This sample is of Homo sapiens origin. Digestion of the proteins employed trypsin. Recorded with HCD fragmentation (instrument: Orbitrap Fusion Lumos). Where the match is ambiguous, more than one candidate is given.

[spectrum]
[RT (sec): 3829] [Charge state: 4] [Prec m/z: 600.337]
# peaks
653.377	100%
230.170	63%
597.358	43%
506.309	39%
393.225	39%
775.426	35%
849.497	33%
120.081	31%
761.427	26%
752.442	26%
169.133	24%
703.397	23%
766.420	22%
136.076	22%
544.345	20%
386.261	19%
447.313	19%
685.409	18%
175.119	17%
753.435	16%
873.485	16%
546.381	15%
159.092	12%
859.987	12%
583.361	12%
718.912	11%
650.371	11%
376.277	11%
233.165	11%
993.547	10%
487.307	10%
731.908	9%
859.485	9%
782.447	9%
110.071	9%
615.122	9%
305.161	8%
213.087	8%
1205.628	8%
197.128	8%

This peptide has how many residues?
Length: 16 residues.

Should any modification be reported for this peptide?
Yes. The peptide carries the following: a TMT 6/10/11-plex tag on K2 and a TMT 6/10/11-plex tag on K5.

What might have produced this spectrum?
WK(tmt)YEK(tmt)PDGSPVFIAFR
ID confidence: 99%

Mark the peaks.
imm. F = 120.081 | imm. Y = 136.076 | imm. W = 159.092 | int(PV-CO) = 169.133 | y1 = 175.119 | int(PV) = 197.128 | int(PD) = 213.087 | whole tag = 230.170 | y2-NH3 = 305.161 | y3 = 393.225 | int(EK(tmt)) = 487.307 | y4 = 506.309 | b2 = 544.345 | b5++ = 597.358 | int(K(tmt)YE) = 650.371 | y5 = 653.377 | b7++ = 703.397 | b8++ = 731.908 | y6 = 752.442 | b9-H2O++ = 766.420 | b9++ = 775.426 | y7 = 849.497 | b11++ = 873.485 | y9 = 993.547 | y11 = 1205.628

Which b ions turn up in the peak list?
b2, b5, b7, b8, b9 and b11.

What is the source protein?
CD166 antigen (ALCAM, Q13740), residues 56 to 71.